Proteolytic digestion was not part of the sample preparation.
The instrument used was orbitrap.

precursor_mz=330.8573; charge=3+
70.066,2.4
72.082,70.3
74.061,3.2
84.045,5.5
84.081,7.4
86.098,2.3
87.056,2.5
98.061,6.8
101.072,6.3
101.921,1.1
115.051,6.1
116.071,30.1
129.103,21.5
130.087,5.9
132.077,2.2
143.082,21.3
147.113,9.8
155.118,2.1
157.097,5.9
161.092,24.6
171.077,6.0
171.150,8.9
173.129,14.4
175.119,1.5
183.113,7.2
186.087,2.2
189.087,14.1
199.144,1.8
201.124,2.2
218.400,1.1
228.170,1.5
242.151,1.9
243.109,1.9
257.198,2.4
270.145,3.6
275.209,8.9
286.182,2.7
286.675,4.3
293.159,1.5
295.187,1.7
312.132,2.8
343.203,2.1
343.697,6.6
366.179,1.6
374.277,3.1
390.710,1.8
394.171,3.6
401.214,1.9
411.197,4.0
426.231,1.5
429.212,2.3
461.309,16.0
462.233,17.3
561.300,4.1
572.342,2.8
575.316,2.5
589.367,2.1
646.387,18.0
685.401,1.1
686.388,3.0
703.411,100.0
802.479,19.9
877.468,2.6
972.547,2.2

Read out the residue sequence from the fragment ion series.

Precursor (3+) at m/z 330.8573: neutral mass 989.550 Da.

y series (read from the C-terminus; start 19.018, water plus a proton):
y1 147.113: +128.095 = K
y2 275.209: +128.096 = K
y3 374.277: +99.068 = V
y4 461.309: +87.032 = S
y5 589.367: +128.058 = Q
y6 646.387: +57.020 = G
y7 703.411: +57.024 = G
y8 802.479: +99.068 = V
MH+ - last y ion: 188.08 = a gap consistent with G + M, or S + T

Result: (188.08 Da)VGGQSVKK, incomplete where a mass is shown.

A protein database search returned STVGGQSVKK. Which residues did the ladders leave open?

188.08 Da is ST, whose residues add up to 188.080.
Total: 989.551 Da calculated, 989.550 Da from the precursor.

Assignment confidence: 99%
Peaks accounted for: y1 = 147.11, y1^2+ = 74.06, y2 = 275.21, y3 = 374.28, y4 = 461.31, y5 = 589.37, y5^2+ = 295.19, y6 = 646.39, y7 = 703.41, y8 = 802.48, b2 = 189.09, y1-H2O = 129.10, y1-NH3 = 130.09, y2-H2O = 257.20, y5-NH3 = 572.34, y5-H2O^2+ = 286.18, y5-NH3^2+ = 286.68, y7-H2O = 685.40, y7-NH3 = 686.39, y7-H2O^2+ = 343.20, y7-NH3^2+ = 343.70, b2-H2O = 171.08, b3-H2O = 270.15, a2 = 161.09, int GG-CO = 87.06, int GG = 115.05, int VG = 157.10, int TV-CO = 173.13, int TV-H2O = 183.11, int GQ = 186.09, int TV = 201.12, int VK = 228.17, int GGQ = 243.11, imm(V) = 72.08, imm(Q-NH3) = 84.05, imm(K-NH3) = 84.08, imm(Q) = 101.07